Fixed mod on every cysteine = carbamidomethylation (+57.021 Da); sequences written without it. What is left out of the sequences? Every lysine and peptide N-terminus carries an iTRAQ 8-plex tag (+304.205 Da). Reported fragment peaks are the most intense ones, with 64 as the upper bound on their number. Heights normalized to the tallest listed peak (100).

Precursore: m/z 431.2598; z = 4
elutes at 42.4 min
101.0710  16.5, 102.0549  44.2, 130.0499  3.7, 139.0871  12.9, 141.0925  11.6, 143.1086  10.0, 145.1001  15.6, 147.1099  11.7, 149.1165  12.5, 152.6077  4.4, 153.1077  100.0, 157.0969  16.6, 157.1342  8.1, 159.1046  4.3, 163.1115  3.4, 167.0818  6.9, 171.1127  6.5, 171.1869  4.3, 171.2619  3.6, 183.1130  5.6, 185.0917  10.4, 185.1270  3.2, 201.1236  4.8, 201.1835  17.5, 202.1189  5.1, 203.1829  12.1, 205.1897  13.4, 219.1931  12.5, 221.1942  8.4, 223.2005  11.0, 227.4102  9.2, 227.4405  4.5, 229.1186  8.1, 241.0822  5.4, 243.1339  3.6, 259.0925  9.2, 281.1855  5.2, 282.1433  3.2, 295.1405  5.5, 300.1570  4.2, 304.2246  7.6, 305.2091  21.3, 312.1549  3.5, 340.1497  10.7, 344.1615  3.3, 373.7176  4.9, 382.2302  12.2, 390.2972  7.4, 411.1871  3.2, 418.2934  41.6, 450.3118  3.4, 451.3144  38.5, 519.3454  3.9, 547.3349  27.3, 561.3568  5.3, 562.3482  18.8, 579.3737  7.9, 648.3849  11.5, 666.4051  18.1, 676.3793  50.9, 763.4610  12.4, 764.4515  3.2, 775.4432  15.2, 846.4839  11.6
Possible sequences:
- LEEVALPSQK (prob. 99%)
Mass error: -4.8 ppm | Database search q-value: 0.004 | Precursor neutral mass: 1721.010 Da | Termini: one end was not made by the enzyme
Peaks accounted for: imm. Q = 101.0710, imm. E = 102.0549, whole tag = 305.2091, y4-NH3²⁺ = 373.7176, y4²⁺ = 382.2302, a1 = 390.2972, b1 = 418.2934, y1 = 451.3144, a2 = 519.3454, b2 = 547.3349, y2-NH3 = 562.3482, y2 = 579.3737, a3 = 648.3849, y3 = 666.4051, b3 = 676.3793, y4 = 763.4610, b4 = 775.4432, b5 = 846.4839

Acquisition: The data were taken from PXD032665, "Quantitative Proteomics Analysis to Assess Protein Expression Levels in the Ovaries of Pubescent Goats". organism=Capra hircus. Experimental condition: strain: Anhui white goat; material: ovary; itraq mix: prepubertal and pubertal ovaries. Enzyme used for proteolysis: trypsin. The data come from Q Exactive HF.